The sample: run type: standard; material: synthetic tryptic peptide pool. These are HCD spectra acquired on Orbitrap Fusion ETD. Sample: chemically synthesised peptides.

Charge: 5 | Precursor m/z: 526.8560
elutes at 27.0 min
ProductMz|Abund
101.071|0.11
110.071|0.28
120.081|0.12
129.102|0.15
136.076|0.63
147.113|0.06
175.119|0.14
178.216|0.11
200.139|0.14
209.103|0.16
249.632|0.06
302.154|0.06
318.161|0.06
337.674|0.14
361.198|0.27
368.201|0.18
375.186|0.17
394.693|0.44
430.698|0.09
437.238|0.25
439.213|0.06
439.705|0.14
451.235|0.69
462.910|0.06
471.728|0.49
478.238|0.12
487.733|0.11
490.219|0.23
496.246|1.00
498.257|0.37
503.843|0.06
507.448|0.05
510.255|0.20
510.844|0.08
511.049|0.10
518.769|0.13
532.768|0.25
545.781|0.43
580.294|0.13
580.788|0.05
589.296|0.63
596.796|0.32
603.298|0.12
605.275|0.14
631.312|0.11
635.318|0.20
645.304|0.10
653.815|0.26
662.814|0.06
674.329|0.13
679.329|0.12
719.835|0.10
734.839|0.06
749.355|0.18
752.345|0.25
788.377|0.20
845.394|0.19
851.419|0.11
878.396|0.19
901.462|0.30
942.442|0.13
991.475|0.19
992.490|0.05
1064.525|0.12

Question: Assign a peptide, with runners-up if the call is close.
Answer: TNHHLANLYQNM(ox)SVLENHHWR
Certainty: very strong, 99%
Runners-up: none found

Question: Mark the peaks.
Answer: {"y1": 175.119, "y2": 361.198, "y3": 498.257, "y3 2+": 249.632, "y4": 635.318, "y4 2+": 318.161, "y5": 749.355, "y5 2+": 375.186, "y6": 878.396, "y6 2+": 439.705, "y7": 991.475, "y7 2+": 496.246, "y8 2+": 545.781, "y9 2+": 589.296, "y10 2+": 662.814, "y11 2+": 719.835, "b4": 490.219, "b5": 603.298, "b5 2+": 302.154, "b6": 674.329, "b6 2+": 337.674, "b7": 788.377, "b7 2+": 394.693, "b8": 901.462, "b8 2+": 451.235, "b9": 1064.525, "b9 2+": 532.768, "b10 2+": 596.796, "b11 2+": 653.815, "y6-H2O 2+": 430.698, "y7-NH3 2+": 487.733, "y9-H2O 2+": 580.294, "y9-NH3 2+": 580.788, "b11-NH3 2+": 645.304, "Imm-Q": 101.071, "Imm-H": 110.071, "Imm-Y": 136.076, "y7 M+1": 992.490}

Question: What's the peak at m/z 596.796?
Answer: Ion b10 2+ is the peak at m/z 596.796: the first 10 residues (TNHHLANLYQ), charge 2+.

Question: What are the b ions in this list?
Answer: b4, b5, b6, b7, b8, b9, b10 and b11.

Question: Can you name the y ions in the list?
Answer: y1, y2, y3, y4, y5, y6, y7, y8, y9, y10 and y11.